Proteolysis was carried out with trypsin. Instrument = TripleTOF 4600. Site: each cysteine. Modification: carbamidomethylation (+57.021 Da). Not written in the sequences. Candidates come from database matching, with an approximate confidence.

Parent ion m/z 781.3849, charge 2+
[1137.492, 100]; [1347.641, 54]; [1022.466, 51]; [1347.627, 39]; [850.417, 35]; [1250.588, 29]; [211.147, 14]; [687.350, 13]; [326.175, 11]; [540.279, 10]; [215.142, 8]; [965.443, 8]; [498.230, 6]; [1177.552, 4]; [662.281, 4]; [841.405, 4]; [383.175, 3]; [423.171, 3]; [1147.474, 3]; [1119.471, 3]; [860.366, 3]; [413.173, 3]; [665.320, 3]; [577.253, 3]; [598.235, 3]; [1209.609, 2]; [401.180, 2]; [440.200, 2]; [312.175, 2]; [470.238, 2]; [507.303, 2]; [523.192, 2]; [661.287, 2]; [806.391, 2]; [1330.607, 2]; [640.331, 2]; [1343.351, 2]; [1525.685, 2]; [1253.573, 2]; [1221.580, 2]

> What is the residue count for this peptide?
The peptide has 13 residues.

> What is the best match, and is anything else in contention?
TIPIDGDYFTYTR
Estimated probability: 0.99
Alternative assignments: n/a

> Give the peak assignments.
- 211.15: internal-IP
- 215.14: b2+
- 326.18: internal-PID
- 540.28: y4+
- 661.29: internal-PIDGDY
- 665.32: y11-H2O++
- 687.35: y5+
- 850.42: y6+
- 965.44: y7+
- 1022.47: y8+
- 1119.47: y9-H2O+
- 1137.49: y9+
- 1250.59: y10+
- 1330.61: y11-NH3+
- 1347.63: y11+

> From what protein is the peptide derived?
aldehyde dehydrogenase (NAD(+)) (aldh2.L, Q6DCT5), residues 164 to 176.

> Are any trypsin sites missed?
No site was missed.

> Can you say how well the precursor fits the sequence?
The expected m/z is 781.3803, making the error +5.9 ppm.

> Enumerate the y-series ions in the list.
y4, y5, y6, y7, y8, y9, y10 and y11.